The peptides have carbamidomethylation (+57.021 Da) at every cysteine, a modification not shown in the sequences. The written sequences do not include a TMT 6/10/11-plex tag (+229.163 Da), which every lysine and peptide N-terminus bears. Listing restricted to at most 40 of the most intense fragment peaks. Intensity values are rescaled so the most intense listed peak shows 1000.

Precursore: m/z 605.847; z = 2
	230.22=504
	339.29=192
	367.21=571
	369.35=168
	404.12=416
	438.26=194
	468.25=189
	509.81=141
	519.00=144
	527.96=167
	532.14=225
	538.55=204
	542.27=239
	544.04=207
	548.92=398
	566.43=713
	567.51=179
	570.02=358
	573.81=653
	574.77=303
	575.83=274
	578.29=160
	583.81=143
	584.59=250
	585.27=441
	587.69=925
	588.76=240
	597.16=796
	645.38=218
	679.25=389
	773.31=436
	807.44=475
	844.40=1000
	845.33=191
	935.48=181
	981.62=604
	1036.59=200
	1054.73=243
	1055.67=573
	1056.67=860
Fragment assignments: a1 (339.29), b1 (367.21), y3 (404.12), b2 (438.26), b6^2 (468.25), b7^2 (519.00), y4 (532.14), b3 (566.43), b3+i (567.51), precursor-H2O^2 (597.16), y5 (645.38), b4 (679.25), y6 (773.31), b5 (807.44), y7 (844.40), y7+i (845.33), b6 (935.48), b7 (1036.59)
Match: HAQLQQTR
Probability correct: 0.99
Other contenders: nothing close
Chemical formula: C48[13C]4H88N17[15N]O15 | Bond coverage: 7 of 7 | Protein: F-box domain-containing protein (PAPYR_2177, A0ABQ8UQY8) | Species: Paratrimastix pyriformis | Measured neutral mass: 1209.679 Da | Order not shown by the fragments: none

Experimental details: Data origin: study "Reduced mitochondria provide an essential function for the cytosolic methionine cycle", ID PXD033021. The material is from Paratrimastix pyriformis. Sample conditions: material: cells; tmt channels: differential centrifugation subcellular fractions (LOPIT). Digestion was done with trypsin. How were the spectra acquired? On Orbitrap Fusion, using CID. The fragment scans are low resolution (about ±0.5 m/z).